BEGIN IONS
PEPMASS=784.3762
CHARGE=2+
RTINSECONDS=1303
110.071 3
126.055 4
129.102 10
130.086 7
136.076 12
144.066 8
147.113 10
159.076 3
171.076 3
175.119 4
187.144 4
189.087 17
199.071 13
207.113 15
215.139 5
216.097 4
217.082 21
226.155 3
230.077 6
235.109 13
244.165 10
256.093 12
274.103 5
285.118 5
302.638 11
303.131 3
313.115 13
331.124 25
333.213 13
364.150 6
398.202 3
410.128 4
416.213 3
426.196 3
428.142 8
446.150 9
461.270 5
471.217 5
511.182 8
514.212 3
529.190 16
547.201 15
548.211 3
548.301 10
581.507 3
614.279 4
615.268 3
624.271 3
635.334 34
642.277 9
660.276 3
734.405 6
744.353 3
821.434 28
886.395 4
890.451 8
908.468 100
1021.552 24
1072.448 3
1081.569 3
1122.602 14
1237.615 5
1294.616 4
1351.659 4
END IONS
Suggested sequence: DTGGDTISSVSSQSVK
Probability correct: 0.99
PTMs: none
Elemental formula: C62H106N18O29
Calculated monoisotopic mass: 1566.7373 Da
Precursor error: +0.3 ppm
Intensity explained: 74%
Bonds covered: 13 of 15
Protein match: Major egg antigen p40 (EmuJ_000236400, A0A087W1D6)
Taxon: Echinococcus multilocularis
Observed mass: 1566.738 Da
Stretches of unproven order: D1-T2, S14-V15
What each peak is: 129.102 (y1-H2O) | 130.086 (y1-NH3) | 147.113 (y1) | 159.076 (int(TG)) | 187.144 (int(TI-CO)) | 189.087 (a2) | 199.071 (b2-H2O) | 215.139 (int(TI)) | 216.097 (int(SQ)) | 217.082 (b2) | 230.077 (int(GGD)) | 256.093 (b3-H2O) | 274.103 (b3) | 303.131 (a4) | 313.115 (b4-H2O) | 331.124 (b4) | 333.213 (y3) | 428.142 (b5-H2O) | 446.150 (b5) | 461.270 (y4) | 529.190 (b6-H2O) | 547.201 (b6) | 548.301 (y5) | 635.334 (y6) | 642.277 (b7-H2O) | 660.276 (b7) | 734.405 (y7) | 821.434 (y8) | 890.451 (y9-H2O) | 908.468 (y9) | 1021.552 (y10) | 1122.602 (y11) | 1237.615 (y12) | 1351.659 (y14)

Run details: Species of origin: Echinococcus multilocularis. Conditions of this sample: material: metacestode vesicle tissue; method: nanoLC C18, Q Exactive, data-dependent label-free. Proteolysis was carried out with trypsin. Fragmentation used: HCD.